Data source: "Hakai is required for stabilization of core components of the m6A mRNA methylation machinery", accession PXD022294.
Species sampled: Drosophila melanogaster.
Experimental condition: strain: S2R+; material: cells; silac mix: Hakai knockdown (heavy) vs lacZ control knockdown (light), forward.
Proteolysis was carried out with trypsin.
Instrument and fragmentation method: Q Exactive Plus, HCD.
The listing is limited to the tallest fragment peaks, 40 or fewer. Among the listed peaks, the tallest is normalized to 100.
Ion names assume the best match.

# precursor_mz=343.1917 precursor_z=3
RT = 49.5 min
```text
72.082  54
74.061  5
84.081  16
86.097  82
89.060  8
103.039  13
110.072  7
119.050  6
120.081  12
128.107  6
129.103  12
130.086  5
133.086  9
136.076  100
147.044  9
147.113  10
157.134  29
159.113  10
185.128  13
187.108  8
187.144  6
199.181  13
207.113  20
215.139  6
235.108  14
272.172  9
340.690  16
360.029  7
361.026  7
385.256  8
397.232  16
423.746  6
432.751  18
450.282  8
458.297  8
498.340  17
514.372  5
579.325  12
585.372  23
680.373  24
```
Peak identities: 147.113: y1 +K, 74.061: y1(2+), 450.282: y3 +FR, 579.325: y4 +E, 680.373: y5 +T, 340.690: y5(2+), 397.232: y6(2+) +L, 432.751: y7(2+) +A, 235.108: b2 +YA, 129.103: y1-18, 130.086: y1-17, 423.746: y7-18(2+), 207.113: a2, 157.134: int(AL-28), 185.128: int(AL), 187.144: int(LT-28), 215.139: int(LT), 84.081: immonium K-17, 86.097: immonium L/I, 120.081: immonium F, 136.076: immonium Y
Leading candidate: YALTEFRK (99%)
Mods: none | Molecular formula: C48H74N12O13 | Theoretical neutral mass: 1026.5498 Da | From protein: U4/U6 small nuclear ribonucleoprotein Prp31 (Prp31, Q9VUM1) | Location: 374-381 | Residues the ladder does not order: F6-R7